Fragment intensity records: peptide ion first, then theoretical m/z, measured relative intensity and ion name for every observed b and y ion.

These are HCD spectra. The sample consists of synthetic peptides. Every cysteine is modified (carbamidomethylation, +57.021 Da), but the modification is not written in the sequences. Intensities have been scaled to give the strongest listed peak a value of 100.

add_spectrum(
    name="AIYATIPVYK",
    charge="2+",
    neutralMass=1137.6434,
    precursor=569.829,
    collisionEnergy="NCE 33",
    mz=np.array([147.113, 185.128, 310.176, 348.192, 409.245, 419.229, 506.297, 619.381, 720.429, 791.466, 954.529]),
    intensity=np.array([3, 22, 23, 8, 2, 2, 100, 11, 31, 34, 39]),
    annotation=["y1", "b2", "y2", "b3", "y3", "b4", "y4", "y5", "y6", "y7", "y8"]
)

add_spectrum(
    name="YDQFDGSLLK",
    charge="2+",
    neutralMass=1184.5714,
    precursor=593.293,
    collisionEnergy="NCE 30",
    mz=np.array([147.113, 260.197, 279.098, 373.281, 407.156, 454.248, 460.313, 517.334, 554.225, 632.361, 779.430, 907.488, 1022.515]),
    intensity=np.array([23, 21, 47, 8, 27, 6, 7, 46, 1, 66, 100, 53, 74]),
    annotation=["y1", "y2", "b2", "y3", "b3", "y8^2", "y4", "y5", "b4", "y6", "y7", "y8", "y9"]
)

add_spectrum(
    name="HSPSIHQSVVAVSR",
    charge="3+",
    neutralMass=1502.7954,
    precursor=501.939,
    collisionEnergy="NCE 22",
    mz=np.array([175.119, 225.098, 262.151, 330.167, 361.219, 394.196, 423.246, 432.257, 437.712, 487.246, 491.775, 522.267, 531.325, 536.780, 572.299, 630.393, 640.359, 659.326, 683.875, 717.425, 845.484]),
    intensity=np.array([5, 41, 5, 24, 5, 41, 12, 15, 22, 22, 7, 10, 34, 10, 7, 15, 100, 15, 41, 37, 20]),
    annotation=["y1", "b2", "y2", "b6^2", "y3", "b7^2", "y8^2", "y4", "b8^2", "b9^2", "y9^2", "b5", "y5", "b10^2", "b11^2", "y6", "y12^2", "b6", "y13^2", "y7", "y8"]
)

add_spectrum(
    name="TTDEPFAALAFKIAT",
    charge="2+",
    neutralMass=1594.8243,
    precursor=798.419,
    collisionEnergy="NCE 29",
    mz=np.array([120.066, 191.103, 203.103, 304.187, 318.130, 432.282, 447.172, 544.225, 575.337, 579.350, 639.858, 646.830, 650.387, 691.293, 703.372, 738.890, 762.330, 763.471, 833.368, 834.508, 905.545, 946.452, 1017.489, 1052.614, 1149.667, 1164.557, 1278.709, 1292.652, 1393.736, 1405.736, 1476.773]),
    intensity=np.array([20, 27, 85, 8, 100, 54, 80, 8, 37, 37, 2, 4, 40, 6, 6, 5, 12, 24, 14, 25, 16, 11, 11, 9, 63, 9, 5, 3, 13, 7, 1]),
    annotation=["y1", "y2", "b2", "y3", "b3", "y4", "b4", "b5", "y11^2", "y5", "y12^2", "b12^2", "y6", "b6", "b13^2", "b14^2", "b7", "y7", "b8", "y8", "y9", "b9", "b10", "y10", "y11", "b11", "y12", "b12", "y13", "b13", "b14"]
)

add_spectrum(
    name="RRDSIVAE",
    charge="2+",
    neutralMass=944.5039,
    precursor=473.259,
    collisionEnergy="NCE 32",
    mz=np.array([148.060, 219.098, 258.138, 313.210, 314.680, 318.166, 364.214, 399.733, 428.236, 515.268, 518.282, 628.353, 727.421, 789.410, 798.458]),
    intensity=np.array([55, 75, 45, 9, 45, 11, 100, 73, 11, 4, 4, 15, 13, 3, 5]),
    annotation=["y1", "y2", "b4^2", "b2", "b5^2", "y3", "b6^2", "b7^2", "b3", "b4", "y5", "b5", "b6", "y7", "b7"]
)

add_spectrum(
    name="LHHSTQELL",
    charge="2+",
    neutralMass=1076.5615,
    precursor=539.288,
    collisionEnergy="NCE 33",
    mz=np.array([132.102, 245.186, 251.150, 288.648, 352.677, 388.209, 417.199, 473.741, 475.241, 576.289, 704.347, 827.426, 833.390, 946.474]),
    intensity=np.array([22, 24, 14, 2, 33, 26, 76, 14, 9, 10, 30, 2, 100, 11]),
    annotation=["y1", "y2", "b2", "b5^2", "b6^2", "b3", "b7^2", "b8^2", "b4", "b5", "b6", "y7", "b7", "b8"]
)

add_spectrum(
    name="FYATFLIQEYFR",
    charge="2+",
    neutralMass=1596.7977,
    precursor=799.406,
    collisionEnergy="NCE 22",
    mz=np.array([175.119, 311.139, 322.187, 382.176, 483.224, 485.251, 558.298, 608.822, 614.293, 630.292, 644.340, 725.872, 742.352, 743.376, 855.436, 856.460, 968.520, 984.519, 1113.562, 1115.588, 1216.636, 1276.625, 1287.673, 1423.693, 1450.737]),
    intensity=np.array([13, 71, 22, 44, 28, 22, 5, 5, 33, 18, 11, 7, 92, 43, 100, 36, 94, 8, 6, 67, 64, 6, 83, 2, 2]),
    annotation=["y1", "b2", "y2", "b3", "b4", "y3", "y8^2", "y9^2", "y4", "b5", "y10^2", "y11^2", "y5", "b6", "y6", "b7", "y7", "b8", "b9", "y8", "y9", "b10", "y10", "b11", "y11"]
)

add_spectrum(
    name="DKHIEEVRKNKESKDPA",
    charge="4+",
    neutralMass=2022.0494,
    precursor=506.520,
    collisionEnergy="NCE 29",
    mz=np.array([187.108, 244.129, 302.135, 381.188, 387.703, 424.574, 459.925, 467.588, 494.272, 502.939, 504.267, 510.602, 517.262, 531.950, 548.297, 574.648, 593.983, 612.990, 623.315, 645.341, 646.304, 689.383, 752.357, 765.400, 797.421, 821.942]),
    intensity=np.array([34, 18, 4, 3, 3, 34, 9, 6, 3, 11, 3, 6, 10, 4, 25, 9, 100, 32, 2, 2, 4, 2, 7, 5, 10, 2]),
    annotation=["y2", "b2", "y3", "b3", "y7^2", "y11^3", "b11^3", "y12^3", "b4", "b12^3", "b8^2", "y13^3", "y5", "b13^3", "y14^3", "b14^3", "y15^3", "b15^3", "b5", "b16^3", "y6", "b11^2", "b6", "y13^2", "b13^2", "y14^2"]
)

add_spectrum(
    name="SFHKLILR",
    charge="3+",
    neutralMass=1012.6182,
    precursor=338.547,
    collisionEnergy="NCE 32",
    mz=np.array([175.119, 288.203, 372.167, 390.266, 401.287, 514.371, 642.466]),
    intensity=np.array([100, 45, 8, 15, 31, 41, 37]),
    annotation=["y1", "y2", "b3", "y6^2", "y3", "y4", "y5"]
)

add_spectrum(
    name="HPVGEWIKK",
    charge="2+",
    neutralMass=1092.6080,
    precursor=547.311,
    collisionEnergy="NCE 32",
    mz=np.array([147.113, 235.119, 275.208, 334.187, 353.669, 388.292, 391.209, 430.255, 474.259, 478.782, 520.251, 574.371, 703.414, 706.331, 760.435, 819.415, 859.504, 947.510, 956.556]),
    intensity=np.array([45, 68, 45, 5, 3, 6, 1, 2, 6, 96, 10, 11, 1, 26, 45, 38, 41, 11, 100]),
    annotation=["y1", "b2", "y2", "b3", "b6^2", "y3", "b4", "y7^2", "b8^2", "y8^2", "b5", "y4", "y5", "b6", "y6", "b7", "y7", "b8", "y8"]
)

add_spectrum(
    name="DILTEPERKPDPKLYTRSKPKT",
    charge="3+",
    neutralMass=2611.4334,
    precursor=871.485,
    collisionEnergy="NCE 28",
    mz=np.array([229.118, 342.202, 345.213, 647.836, 659.896, 760.409, 980.552, 1021.081, 1085.603, 1093.636, 1134.621, 1136.126, 1192.668, 1294.664, 1318.784]),
    intensity=np.array([7, 2, 7, 16, 100, 5, 5, 9, 5, 5, 7, 7, 2, 30, 5]),
    annotation=["b2", "b3", "y3", "b11^2", "y11^2", "b13^2", "y8", "y17^2", "y18^2", "y9", "b19^2", "y19^2", "y20^2", "b11", "y11"]
)

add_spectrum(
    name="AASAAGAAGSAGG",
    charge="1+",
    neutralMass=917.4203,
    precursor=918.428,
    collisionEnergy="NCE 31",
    mz=np.array([301.151, 372.188, 419.188, 429.209, 500.246, 571.283, 628.305, 715.337]),
    intensity=np.array([30, 40, 30, 100, 100, 55, 30, 30]),
    annotation=["b4", "b5", "y6", "b6", "b7", "b8", "b9", "b10"]
)

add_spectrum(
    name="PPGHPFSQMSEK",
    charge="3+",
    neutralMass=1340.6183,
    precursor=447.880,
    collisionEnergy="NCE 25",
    mz=np.array([147.113, 195.100, 243.627, 276.155, 317.161, 360.677, 363.187, 389.193, 424.706, 477.223, 490.226, 494.228, 533.742, 545.753, 574.264, 598.264, 622.286, 622.790, 633.314, 709.319, 848.405, 856.387, 953.440]),
    intensity=np.array([10, 4, 2, 2, 9, 3, 6, 54, 6, 74, 3, 8, 4, 8, 3, 1, 5, 100, 2, 41, 4, 16, 29]),
    annotation=["y1", "b4^2", "b5^2", "y2", "b6^2", "b7^2", "y3", "b4", "b8^2", "y8^2", "b9^2", "y4", "b10^2", "y9^2", "y10^2", "b11^2", "y5", "y11^2", "b6", "y6", "b8", "y7", "y8"]
)